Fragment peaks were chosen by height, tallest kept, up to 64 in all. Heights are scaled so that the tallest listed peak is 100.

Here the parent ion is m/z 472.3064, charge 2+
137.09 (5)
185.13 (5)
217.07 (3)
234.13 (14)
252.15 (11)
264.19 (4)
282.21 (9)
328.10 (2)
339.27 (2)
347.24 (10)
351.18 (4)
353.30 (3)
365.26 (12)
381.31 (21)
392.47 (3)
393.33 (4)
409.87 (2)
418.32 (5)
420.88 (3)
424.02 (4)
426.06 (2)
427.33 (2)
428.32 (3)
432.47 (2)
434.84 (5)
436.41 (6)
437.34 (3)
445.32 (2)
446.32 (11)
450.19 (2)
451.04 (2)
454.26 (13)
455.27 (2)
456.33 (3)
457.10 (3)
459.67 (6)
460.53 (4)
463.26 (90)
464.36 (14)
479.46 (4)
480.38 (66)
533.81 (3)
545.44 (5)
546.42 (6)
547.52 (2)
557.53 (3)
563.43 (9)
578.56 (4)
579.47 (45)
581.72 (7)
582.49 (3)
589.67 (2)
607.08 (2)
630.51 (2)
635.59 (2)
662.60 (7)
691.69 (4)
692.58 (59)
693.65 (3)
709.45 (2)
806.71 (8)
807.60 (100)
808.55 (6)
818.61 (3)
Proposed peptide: K(+8.01)DLVVVPR(+10.01)
Confidence: 0.99
Competing matches: -
PTMs: a heavy SILAC label on K1 and a heavy SILAC label on R8
Theoretical neutral mass: 942.5981 Da
Precursor error: +0.1 ppm
Bonds covered: 7 of 7
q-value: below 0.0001
Source protein: Small ribosomal subunit protein uS5 (rpsE, A6QJ75)
Species: Staphylococcus aureus
Observed mass: 942.598 Da
Order not shown by the fragments: none
Ion assignments: y1 (185.13), y2 (282.21), y3 (381.31), y4 (480.38), y5 (579.47), y6 (692.58), y7 (807.60), b2 (252.15), b3 (365.26), b5 (563.43), b6 (662.60), y2-H2O (264.19), b2-H2O (234.13), b3-H2O (347.24), b4-H2O (446.32), b5-H2O (545.44), b5-NH3 (546.42), a4 (436.41), prec-H2O^2+ (463.26), b5-NH3 iso1 (547.52), y6 iso1 (693.65), y7 iso1 (808.55)

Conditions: Sample species: Staphylococcus aureus subsp. aureus str. Newman. Digestion was done with trypsin. Fragmented using CID. Fragment m/z values are accurate only to about 0.5.